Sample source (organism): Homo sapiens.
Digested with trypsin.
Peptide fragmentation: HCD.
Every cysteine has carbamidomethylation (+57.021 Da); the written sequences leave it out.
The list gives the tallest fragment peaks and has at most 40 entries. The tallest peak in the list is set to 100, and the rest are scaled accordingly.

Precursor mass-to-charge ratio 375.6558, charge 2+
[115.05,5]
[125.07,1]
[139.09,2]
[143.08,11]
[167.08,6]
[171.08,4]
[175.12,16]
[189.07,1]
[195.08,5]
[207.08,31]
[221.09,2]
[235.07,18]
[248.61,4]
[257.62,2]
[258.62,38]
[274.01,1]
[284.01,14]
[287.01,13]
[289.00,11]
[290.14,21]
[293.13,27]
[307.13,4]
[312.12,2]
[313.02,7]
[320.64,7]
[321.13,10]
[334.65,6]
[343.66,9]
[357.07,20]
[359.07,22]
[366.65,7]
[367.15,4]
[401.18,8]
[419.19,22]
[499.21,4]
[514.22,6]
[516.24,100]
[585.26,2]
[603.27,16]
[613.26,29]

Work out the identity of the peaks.
y4 516.24 | y4 2+ 258.62 | a2 207.08 | y5-H2O 2+ 293.13 | y3 419.19 | y2 290.14 | b2 235.07 | y1 175.12 | y5 603.27 | precursor-CH4SO 2+ 343.66 | y3-H2O 401.18 | precursor-H2O 2+ 366.65 | b2-CH4SO 171.08 | precursor-NH3 2+ 367.15 | y4-NH3 499.21 | y5-H2O 585.26

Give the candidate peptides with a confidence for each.
M[+15.9949]SPEDR, 99%

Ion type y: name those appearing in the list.
y1, y2, y3, y4 and y5.

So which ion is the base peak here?
m/z 516.24 is assigned as y4, that is, the last 4 residues (PEDR), charge 1+.